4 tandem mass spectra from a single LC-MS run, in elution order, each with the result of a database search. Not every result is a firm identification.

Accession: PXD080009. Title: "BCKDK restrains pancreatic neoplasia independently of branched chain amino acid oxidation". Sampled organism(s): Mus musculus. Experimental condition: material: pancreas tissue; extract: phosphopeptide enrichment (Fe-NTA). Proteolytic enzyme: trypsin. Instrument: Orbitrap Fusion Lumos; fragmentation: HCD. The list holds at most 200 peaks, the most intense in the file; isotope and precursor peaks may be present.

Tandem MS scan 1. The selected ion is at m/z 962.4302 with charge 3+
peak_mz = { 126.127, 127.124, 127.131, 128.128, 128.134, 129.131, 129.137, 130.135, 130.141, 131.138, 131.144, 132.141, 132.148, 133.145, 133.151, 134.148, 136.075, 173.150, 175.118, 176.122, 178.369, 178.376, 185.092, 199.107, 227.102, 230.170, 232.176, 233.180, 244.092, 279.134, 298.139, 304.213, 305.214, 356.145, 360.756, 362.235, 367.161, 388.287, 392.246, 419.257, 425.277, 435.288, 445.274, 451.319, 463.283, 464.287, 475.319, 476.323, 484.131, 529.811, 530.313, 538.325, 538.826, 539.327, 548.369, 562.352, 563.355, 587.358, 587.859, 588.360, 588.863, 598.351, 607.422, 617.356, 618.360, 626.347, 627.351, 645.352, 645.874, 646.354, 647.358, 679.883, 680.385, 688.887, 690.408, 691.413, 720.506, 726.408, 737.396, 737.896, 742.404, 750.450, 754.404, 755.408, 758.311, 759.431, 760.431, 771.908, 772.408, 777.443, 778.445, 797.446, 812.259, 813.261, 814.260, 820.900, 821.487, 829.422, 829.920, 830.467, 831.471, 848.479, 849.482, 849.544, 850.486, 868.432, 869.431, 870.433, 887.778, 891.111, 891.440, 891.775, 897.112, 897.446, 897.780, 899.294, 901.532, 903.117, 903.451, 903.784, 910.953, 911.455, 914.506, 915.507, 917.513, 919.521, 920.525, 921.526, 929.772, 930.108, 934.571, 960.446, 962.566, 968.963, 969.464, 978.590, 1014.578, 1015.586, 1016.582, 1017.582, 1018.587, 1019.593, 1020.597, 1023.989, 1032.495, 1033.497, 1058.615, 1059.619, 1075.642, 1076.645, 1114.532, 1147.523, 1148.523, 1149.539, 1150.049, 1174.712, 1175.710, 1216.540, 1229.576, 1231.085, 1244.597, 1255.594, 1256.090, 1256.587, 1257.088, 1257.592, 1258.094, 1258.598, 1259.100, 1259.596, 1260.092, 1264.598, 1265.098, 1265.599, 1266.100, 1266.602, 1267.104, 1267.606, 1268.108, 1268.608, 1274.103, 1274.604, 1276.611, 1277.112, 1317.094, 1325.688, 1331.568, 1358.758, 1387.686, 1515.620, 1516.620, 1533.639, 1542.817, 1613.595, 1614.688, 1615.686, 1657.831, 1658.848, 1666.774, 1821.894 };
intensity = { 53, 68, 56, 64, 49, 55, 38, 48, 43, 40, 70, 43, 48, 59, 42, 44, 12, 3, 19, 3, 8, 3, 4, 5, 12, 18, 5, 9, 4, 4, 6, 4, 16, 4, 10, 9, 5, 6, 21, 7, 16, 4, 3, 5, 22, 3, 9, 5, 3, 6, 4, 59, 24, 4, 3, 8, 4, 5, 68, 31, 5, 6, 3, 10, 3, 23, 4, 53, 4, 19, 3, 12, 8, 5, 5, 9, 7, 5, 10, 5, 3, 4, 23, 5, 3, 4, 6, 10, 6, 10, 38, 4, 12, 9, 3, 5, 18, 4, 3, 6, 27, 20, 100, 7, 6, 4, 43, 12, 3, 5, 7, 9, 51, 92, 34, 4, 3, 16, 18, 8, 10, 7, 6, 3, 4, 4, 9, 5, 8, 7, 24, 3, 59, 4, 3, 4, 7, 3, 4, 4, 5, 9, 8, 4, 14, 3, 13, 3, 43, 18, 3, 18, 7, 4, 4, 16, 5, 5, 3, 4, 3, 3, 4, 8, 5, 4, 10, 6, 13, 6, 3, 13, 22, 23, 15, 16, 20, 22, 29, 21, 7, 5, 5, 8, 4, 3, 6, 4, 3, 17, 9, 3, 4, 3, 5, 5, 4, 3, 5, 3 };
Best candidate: [+304.2071]-SAYQDYDS[+79.9663]DS[+79.9663]DVPEELK[+304.2071]R
Confidence: very high, 99%
Mods: a TMTpro tag on the N-terminus, phosphorylation on S8, phosphorylation on S10 and a TMTpro tag on K17; Mass error: -0.5 ppm; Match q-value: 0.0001; Order taken from the database: S8-D11
Peak annotations: {"126.127": "tag reporter", "127.124": "tag reporter", "127.131": "tag reporter", "128.128": "tag reporter", "128.134": "tag reporter", "129.131": "tag reporter", "129.137": "tag reporter", "130.135": "tag reporter", "130.141": "tag reporter", "131.138": "tag reporter", "131.144": "tag reporter", "132.141": "tag reporter", "132.148": "tag reporter", "133.145": "tag reporter", "133.151": "tag reporter", "134.148": "tag reporter", "136.075": "imm Y", "175.118": "y1", "176.122": "y1 iso1", "304.213": "y2²⁺", "305.214": "tag ion", "356.145": "internal PEE", "360.756": "y3²⁺", "392.246": "b1", "425.277": "y4²⁺", "435.288": "a2", "445.274": "b2-H2O", "463.283": "b2", "464.287": "b2 iso1", "529.811": "y6-NH3²⁺", "530.313": "y6-NH3²⁺ iso1", "538.325": "y6²⁺", "538.826": "y6²⁺ iso1", "539.327": "y6²⁺ iso2", "587.859": "y7²⁺", "588.360": "y7²⁺ iso1", "588.863": "y7²⁺ iso2", "598.351": "a3", "607.422": "y2", "626.347": "b3", "627.351": "b3 iso1", "679.883": "y9-H3PO4²⁺", "680.385": "y9-H3PO4²⁺ iso1", "720.506": "y3", "726.408": "a4", "737.396": "y10-H3PO4²⁺", "737.896": "y10-H3PO4²⁺ iso1", "754.404": "b4", "755.408": "b4 iso1", "820.900": "y11-H3PO4²⁺", "849.544": "y4", "869.431": "b5", "870.433": "b5 iso1", "901.532": "internal PEELK[+304.2071]", "929.772": "p-H3PO4³⁺", "930.108": "p-H3PO4³⁺ iso1", "978.590": "y5", "1032.495": "b6", "1033.497": "b6 iso1", "1058.615": "y6-NH3", "1059.619": "y6-NH3 iso1", "1075.642": "y6", "1076.645": "y6 iso1", "1147.523": "b7", "1148.523": "b7 iso1", "1174.712": "y7", "1175.710": "y7 iso1", "1216.540": "b8-H3PO4", "1331.568": "b9-H3PO4", "1358.758": "y9-H3PO4", "1613.595": "b11-H3PO4"}

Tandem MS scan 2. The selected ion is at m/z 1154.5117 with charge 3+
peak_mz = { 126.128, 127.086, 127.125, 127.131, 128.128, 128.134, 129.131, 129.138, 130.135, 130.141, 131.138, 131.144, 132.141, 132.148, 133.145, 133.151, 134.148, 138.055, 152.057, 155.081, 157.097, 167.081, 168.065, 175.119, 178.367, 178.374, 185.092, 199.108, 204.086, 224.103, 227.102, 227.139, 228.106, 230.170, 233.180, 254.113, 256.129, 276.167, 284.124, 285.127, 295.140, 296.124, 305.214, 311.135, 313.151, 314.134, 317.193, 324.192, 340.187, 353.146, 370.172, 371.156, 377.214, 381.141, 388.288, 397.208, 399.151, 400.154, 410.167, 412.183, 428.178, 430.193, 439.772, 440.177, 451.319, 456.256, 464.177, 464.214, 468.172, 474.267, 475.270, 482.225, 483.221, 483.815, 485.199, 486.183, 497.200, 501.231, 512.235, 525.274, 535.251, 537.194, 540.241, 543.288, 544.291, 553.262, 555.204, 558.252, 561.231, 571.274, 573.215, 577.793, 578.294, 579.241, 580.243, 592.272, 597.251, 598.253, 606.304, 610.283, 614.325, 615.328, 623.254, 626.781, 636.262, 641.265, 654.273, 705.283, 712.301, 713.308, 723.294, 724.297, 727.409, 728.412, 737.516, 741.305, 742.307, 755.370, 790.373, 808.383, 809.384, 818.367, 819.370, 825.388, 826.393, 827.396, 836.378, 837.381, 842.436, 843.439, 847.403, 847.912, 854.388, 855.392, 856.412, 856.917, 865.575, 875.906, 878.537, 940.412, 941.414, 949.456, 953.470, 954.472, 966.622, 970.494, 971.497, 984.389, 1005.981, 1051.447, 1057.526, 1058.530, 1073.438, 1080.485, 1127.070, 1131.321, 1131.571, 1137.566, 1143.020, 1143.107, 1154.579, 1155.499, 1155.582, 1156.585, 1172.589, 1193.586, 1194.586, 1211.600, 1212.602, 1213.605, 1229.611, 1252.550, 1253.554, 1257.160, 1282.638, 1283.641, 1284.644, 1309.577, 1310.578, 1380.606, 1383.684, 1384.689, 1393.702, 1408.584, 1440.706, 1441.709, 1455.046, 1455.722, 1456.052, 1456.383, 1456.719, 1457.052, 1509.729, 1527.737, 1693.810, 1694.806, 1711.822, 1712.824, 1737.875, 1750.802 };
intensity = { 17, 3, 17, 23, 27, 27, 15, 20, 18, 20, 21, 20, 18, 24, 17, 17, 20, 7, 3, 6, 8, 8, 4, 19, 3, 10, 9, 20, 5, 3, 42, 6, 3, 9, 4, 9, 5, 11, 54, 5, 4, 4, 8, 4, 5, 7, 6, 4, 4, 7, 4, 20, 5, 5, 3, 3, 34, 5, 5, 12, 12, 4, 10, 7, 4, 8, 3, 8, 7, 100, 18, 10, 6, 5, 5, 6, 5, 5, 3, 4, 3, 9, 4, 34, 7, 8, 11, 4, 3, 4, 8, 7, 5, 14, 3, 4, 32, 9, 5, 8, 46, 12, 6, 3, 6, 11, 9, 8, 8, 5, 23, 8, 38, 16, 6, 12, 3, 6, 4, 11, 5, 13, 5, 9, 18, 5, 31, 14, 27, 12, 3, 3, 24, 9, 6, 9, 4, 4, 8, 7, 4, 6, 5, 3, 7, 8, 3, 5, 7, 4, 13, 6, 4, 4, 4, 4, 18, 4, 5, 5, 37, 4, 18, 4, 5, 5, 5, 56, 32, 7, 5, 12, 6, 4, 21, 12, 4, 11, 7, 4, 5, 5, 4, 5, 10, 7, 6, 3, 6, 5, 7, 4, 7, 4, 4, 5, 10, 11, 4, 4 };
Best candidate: [+42.0106]-ALPEGPTDGSLPEGDSSPSSGTAGPSQDLAS[+79.9663]PTTR
Confidence: very high, 99%
Mods: acetylation on the N-terminus and phosphorylation on S31; Mass error: -0.6 ppm; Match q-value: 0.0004; Order taken from the database: A1-L2, E4-T22, P25-Q27
Peak annotations: {"126.128": "tag reporter", "127.125": "tag reporter", "127.131": "tag reporter", "128.128": "tag reporter", "128.134": "tag reporter", "129.131": "tag reporter", "129.138": "tag reporter", "130.135": "tag reporter", "130.141": "tag reporter", "131.138": "tag reporter", "131.144": "tag reporter", "132.141": "tag reporter", "132.148": "tag reporter", "133.145": "tag reporter", "133.151": "tag reporter", "134.148": "tag reporter", "175.119": "y1", "227.139": "b2", "256.129": "internal GPT", "276.167": "y2", "284.124": "internal PEG", "285.127": "internal PEG iso1", "295.140": "internal PSQ-H2O", "296.124": "internal PTD-H2O", "313.151": "internal PSQ", "314.134": "internal PTD", "324.192": "b3", "340.187": "internal LPE", "370.172": "internal GPSQ", "371.156": "internal GPTD", "377.214": "y3", "397.208": "internal LPEG", "399.151": "internal PEGD", "400.154": "internal PEGD iso1", "428.178": "internal PSQD", "430.193": "internal PSSGT", "456.256": "y4-H2O", "474.267": "y4", "475.270": "y4 iso1", "482.225": "internal PEGPT", "486.183": "internal PEGDS", "501.231": "internal PSSGTA", "543.288": "y5-H3PO4", "544.291": "y5-H3PO4 iso1", "571.274": "internal PTDGSL", "573.215": "internal PEGDSS", "577.793": "y11-H3PO4²⁺", "578.294": "y11-H3PO4²⁺ iso1", "597.251": "internal PEGPTD", "598.253": "internal PEGPTD iso1", "606.304": "y12-H3PO4²⁺", "614.325": "y6-H3PO4", "615.328": "y6-H3PO4 iso1", "623.254": "y5-H2O", "626.781": "y11²⁺", "641.265": "y5", "712.301": "y6", "713.308": "y6 iso1", "727.409": "y7-H3PO4", "728.412": "y7-H3PO4 iso1", "825.388": "y7", "842.436": "y8-H3PO4", "843.439": "y8-H3PO4 iso1", "856.412": "y18-H3PO4²⁺", "856.917": "y18-H3PO4²⁺ iso1", "940.412": "y8", "941.414": "y8 iso1", "970.494": "y9-H3PO4", "971.497": "y9-H3PO4 iso1", "1051.447": "y9-NH3", "1057.526": "y10-H3PO4", "1058.530": "y10-H3PO4 iso1", "1211.600": "y12-H3PO4", "1212.602": "y12-H3PO4 iso1", "1213.605": "y12-H3PO4 iso2", "1252.550": "y11", "1253.554": "y11 iso1", "1282.638": "y13-H3PO4", "1283.641": "y13-H3PO4 iso1", "1284.644": "y13-H3PO4 iso2", "1309.577": "y12", "1310.578": "y12 iso1", "1380.606": "y13", "1383.684": "y14-H3PO4", "1384.689": "y14-H3PO4 iso1", "1440.706": "y15-H3PO4", "1441.709": "y15-H3PO4 iso1", "1527.737": "y16-H3PO4", "1711.822": "y18-H3PO4", "1712.824": "y18-H3PO4 iso1"}

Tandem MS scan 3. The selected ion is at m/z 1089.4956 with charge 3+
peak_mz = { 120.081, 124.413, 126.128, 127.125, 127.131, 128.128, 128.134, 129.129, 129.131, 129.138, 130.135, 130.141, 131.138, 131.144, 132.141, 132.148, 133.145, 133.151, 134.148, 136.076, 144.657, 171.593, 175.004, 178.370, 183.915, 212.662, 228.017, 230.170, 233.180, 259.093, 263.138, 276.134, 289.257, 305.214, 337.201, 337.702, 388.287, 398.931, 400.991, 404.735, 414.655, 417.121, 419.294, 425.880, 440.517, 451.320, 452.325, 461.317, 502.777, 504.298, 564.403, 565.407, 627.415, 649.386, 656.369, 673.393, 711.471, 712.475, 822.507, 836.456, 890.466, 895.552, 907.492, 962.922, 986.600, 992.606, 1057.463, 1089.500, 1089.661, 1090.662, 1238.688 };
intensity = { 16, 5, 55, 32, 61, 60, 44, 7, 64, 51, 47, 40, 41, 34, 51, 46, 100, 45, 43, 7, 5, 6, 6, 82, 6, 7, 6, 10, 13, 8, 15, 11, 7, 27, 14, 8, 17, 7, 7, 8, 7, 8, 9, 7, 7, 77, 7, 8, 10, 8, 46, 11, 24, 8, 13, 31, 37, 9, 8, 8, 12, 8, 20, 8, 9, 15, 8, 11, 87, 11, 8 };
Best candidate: [+304.2071]-RPDYAPM[+15.9949]ESS[+79.9663]DEEDEEFQFIK[+304.2071]
Confidence: low, 55%
Other contenders: [+304.2071]-RPDYAPM[+15.9949]ES[+79.9663]SDEEDEEFQFIK[+304.2071] (low, 40%)
Peak annotations, assuming the first: {"120.081": "imm F", "126.128": "tag reporter", "127.125": "tag reporter", "127.131": "tag reporter", "128.128": "tag reporter", "128.134": "tag reporter", "129.129": "tag reporter", "129.131": "tag reporter", "129.138": "tag reporter", "130.135": "tag reporter", "130.141": "tag reporter", "131.138": "tag reporter", "131.144": "tag reporter", "132.141": "tag reporter", "132.148": "tag reporter", "133.145": "tag reporter", "133.151": "tag reporter", "134.148": "tag reporter", "136.076": "imm Y", "259.093": "internal EE", "276.134": "internal FQ", "305.214": "tag ion", "337.201": "b3²⁺", "337.702": "b3²⁺ iso1", "451.320": "y1", "452.325": "y1 iso1", "461.317": "b1", "502.777": "b6²⁺", "564.403": "y2", "565.407": "y2 iso1", "656.369": "b3-NH3", "673.393": "b3", "711.471": "y3", "712.475": "y3 iso1", "822.507": "y4-NH3", "836.456": "b4", "890.466": "b5-NH3", "907.492": "b5", "986.600": "y5", "1089.500": "p³⁺"}

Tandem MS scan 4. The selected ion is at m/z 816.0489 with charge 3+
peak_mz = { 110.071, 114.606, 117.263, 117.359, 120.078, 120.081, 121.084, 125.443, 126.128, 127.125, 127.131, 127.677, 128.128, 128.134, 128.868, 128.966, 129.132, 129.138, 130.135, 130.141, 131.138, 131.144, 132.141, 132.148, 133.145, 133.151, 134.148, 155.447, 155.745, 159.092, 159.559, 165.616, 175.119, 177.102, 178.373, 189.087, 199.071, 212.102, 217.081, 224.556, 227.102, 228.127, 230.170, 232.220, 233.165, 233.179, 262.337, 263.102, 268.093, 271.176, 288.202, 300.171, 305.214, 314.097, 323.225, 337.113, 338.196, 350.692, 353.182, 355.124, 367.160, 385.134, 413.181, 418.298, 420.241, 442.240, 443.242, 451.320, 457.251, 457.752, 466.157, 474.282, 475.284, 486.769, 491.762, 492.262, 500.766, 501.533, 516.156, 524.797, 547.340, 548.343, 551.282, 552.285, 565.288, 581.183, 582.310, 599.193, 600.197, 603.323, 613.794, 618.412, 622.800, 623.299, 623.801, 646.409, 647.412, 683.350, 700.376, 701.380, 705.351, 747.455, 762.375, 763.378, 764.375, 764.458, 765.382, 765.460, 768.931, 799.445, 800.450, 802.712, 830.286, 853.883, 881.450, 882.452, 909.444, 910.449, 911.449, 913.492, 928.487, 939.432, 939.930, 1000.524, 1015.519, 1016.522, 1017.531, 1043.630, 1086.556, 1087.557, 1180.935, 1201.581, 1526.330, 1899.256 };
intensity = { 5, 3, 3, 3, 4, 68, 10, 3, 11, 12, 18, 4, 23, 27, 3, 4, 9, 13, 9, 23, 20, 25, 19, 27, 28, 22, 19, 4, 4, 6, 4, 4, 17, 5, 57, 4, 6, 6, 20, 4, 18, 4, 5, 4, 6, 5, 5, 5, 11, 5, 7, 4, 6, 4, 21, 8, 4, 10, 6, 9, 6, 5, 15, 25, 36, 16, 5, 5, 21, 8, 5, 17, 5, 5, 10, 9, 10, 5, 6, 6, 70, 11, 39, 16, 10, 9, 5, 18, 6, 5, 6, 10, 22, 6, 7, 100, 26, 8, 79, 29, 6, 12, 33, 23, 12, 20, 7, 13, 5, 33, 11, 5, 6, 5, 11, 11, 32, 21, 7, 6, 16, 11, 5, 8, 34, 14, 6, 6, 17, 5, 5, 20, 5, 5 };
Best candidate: [+304.2071]-LEVTS[+79.9663]DSEDASEVPEWLR
Confidence: moderate, 80%
Other contenders: [+304.2071]-LEVTSDS[+79.9663]EDASEVPEWLR (very low, 20%)
Peak annotations, assuming the first: {"126.128": "tag reporter", "127.125": "tag reporter", "127.131": "tag reporter", "128.128": "tag reporter", "128.134": "tag reporter", "129.132": "tag reporter", "129.138": "tag reporter", "130.135": "tag reporter", "130.141": "tag reporter", "131.138": "tag reporter", "131.144": "tag reporter", "132.141": "tag reporter", "132.148": "tag reporter", "133.145": "tag reporter", "133.151": "tag reporter", "134.148": "tag reporter", "159.092": "imm W", "175.119": "y1", "189.087": "internal SE-CO", "199.071": "internal SE-H2O", "217.081": "internal SE", "227.102": "internal PE", "271.176": "y2-NH3", "288.202": "y2", "300.171": "internal WL", "305.214": "tag ion", "350.692": "y5²⁺", "413.181": "internal PEW", "418.298": "b1", "457.251": "y3-NH3", "474.282": "y3", "475.284": "y3 iso1", "547.340": "b2", "548.343": "b2 iso1", "603.323": "y4", "618.412": "a3", "646.409": "b3", "647.412": "b3 iso1", "683.350": "y5-NH3", "700.376": "y5", "701.380": "y5 iso1", "747.455": "b4", "799.445": "y6", "800.450": "y6 iso1", "928.487": "y7", "1015.519": "y8", "1016.522": "y8 iso1", "1017.531": "y8 iso2", "1086.556": "y9", "1087.557": "y9 iso1", "1201.581": "y10"}